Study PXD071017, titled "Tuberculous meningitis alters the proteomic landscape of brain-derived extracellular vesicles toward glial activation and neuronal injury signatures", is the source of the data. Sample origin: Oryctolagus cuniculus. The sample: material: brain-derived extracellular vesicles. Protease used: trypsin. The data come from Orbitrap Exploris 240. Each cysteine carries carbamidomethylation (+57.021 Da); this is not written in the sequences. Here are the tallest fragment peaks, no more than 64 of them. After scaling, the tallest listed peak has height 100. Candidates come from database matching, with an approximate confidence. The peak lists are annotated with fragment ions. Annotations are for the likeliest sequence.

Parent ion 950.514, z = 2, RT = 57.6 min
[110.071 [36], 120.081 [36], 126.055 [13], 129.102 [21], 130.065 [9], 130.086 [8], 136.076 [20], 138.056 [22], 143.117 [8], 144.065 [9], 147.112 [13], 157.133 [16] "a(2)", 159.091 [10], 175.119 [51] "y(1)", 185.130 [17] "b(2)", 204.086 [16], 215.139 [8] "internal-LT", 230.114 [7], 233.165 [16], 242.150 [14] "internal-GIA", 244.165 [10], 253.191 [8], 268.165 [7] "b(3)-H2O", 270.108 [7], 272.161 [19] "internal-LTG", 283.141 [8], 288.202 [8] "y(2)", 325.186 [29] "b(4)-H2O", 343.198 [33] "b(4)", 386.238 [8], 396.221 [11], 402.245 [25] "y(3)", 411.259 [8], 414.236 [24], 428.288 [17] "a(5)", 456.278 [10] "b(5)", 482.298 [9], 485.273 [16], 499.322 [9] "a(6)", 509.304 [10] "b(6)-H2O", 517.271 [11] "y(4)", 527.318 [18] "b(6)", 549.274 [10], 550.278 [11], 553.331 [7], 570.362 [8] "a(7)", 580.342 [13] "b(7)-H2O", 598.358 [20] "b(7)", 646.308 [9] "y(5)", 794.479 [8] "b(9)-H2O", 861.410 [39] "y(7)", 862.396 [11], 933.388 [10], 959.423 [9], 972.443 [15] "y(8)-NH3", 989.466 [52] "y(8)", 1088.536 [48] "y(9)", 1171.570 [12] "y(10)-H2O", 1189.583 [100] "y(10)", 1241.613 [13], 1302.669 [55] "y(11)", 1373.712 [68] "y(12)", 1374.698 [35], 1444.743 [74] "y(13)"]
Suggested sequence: ALTGIAALTVQSQEDNLR
Est. probability: 0.99
Modified residues: none
Chemical formula: C80H138N24O29
Intensity explained: 64%
Backbone bonds with an ion: 14 of 17
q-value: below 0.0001
Species: Oryctolagus cuniculus
Order not shown by the fragments: A1-L2, T3-G4, S12-Q13